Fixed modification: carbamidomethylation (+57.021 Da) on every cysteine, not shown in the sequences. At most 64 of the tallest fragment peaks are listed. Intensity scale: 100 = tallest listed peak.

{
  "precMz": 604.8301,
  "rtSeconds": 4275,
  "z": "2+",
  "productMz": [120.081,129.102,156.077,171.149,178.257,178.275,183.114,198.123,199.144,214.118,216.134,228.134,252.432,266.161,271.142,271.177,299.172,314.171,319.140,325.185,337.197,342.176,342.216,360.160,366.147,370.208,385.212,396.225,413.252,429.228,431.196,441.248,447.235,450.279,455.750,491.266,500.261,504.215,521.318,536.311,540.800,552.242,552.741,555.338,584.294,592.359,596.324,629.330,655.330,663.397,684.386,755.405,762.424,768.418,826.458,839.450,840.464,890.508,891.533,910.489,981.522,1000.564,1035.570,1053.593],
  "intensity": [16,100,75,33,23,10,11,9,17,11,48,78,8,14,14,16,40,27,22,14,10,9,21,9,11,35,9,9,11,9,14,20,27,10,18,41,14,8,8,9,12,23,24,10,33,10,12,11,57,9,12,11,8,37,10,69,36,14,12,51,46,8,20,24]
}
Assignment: AGVAAALAHKYH
Match probability: 99%
Theoretical neutral mass: 1207.6462 Da | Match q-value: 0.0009 | Peptide ends: one end was not made by the enzyme | Residues whose order the peaks leave open: A1-G2
Marked peaks:
156.077 y1
319.140 y2
447.235 y3
584.294 y4
655.330 y5
768.418 y6
839.450 y7
910.489 y8
455.750 y8²⁺
981.522 y9
491.266 y9²⁺
540.800 y10²⁺
228.134 b3
299.172 b4
370.208 b5
441.248 b6
762.424 b9
1053.593 b11
1035.570 b11-H2O
271.177 a4
342.216 a5
413.252 a6
596.324 p-NH3²⁺
214.118 int AAA
266.161 int HK
337.197 int AHK
450.279 int LAHK
500.261 int AHKY

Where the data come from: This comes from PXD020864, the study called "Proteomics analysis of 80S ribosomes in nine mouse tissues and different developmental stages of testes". In terms of species, the sample is from Mus musculus. The sample: material: brain; time: adult; extract: 80S ribosome (monosome) proteins. Digestion protease: trypsin. Spectra were recorded on Orbitrap Fusion Lumos using HCD fragmentation.